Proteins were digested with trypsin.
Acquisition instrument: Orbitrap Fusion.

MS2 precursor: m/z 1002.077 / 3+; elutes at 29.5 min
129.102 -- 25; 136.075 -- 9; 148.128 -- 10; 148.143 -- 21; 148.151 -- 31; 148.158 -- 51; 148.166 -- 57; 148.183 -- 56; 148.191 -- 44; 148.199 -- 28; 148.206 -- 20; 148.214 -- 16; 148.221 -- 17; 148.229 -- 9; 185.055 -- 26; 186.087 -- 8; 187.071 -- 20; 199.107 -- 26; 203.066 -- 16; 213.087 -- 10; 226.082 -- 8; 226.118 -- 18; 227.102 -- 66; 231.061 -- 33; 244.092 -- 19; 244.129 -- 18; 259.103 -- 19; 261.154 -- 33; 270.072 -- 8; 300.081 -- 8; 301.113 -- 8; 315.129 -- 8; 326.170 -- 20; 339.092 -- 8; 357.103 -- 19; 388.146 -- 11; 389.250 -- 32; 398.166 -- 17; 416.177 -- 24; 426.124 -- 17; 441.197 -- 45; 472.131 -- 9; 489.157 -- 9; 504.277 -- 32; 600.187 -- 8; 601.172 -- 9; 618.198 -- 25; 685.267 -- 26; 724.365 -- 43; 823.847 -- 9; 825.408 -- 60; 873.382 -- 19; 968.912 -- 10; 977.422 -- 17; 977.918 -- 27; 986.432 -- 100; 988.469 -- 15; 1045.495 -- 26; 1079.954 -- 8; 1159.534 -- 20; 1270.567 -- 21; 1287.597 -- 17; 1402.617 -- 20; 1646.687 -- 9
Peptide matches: {"DDSGNETGAGEPEVDEDQNGYTGYDKNK": "secure"}
Mods: none
Explained intensity: 66%
Bonds covered: 16 of 27
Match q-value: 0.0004
Order not fixed by the main ion series: S3-N5, T7-E11, P12-E13, D15-E16, G23-Y24, N27-K28
Labelled peaks:
* 129.102 = y1-H2O
* 136.075 = immonium Y
* 186.087 = internal GAG
* 187.071 = internal GE
* 199.107 = internal EP-CO
* 203.066 = a2
* 226.082 = internal NE-H2O
* 227.102 = internal EP
* 231.061 = b2
* 244.092 = internal NE
* 244.129 = y2-NH3
* 259.103 = internal SGN
* 261.154 = y2
* 300.081 = b3-H2O
* 301.113 = internal GNE
* 315.129 = internal GAGE
* 326.170 = internal PEV
* 357.103 = b4-H2O
* 388.146 = internal SGNE
* 389.250 = y3
* 441.197 = internal PEVD
* 472.131 = b5-NH3
* 489.157 = b5
* 504.277 = y4
* 600.187 = b6-H2O
* 601.172 = b6-NH3
* 618.198 = b6
* 685.267 = internal PEVDED
* 724.365 = y6
* 823.847 = y14^2+
* 825.408 = y7
* 873.382 = y15^2+
* 977.422 = y17-H2O^2+
* 977.918 = y17-NH3^2+
* 986.432 = y17^2+
* 988.469 = y8
* 1045.495 = y9
* 1159.534 = y10
* 1270.567 = y11-NH3
* 1287.597 = y11
* 1402.617 = y12
* 1646.687 = y14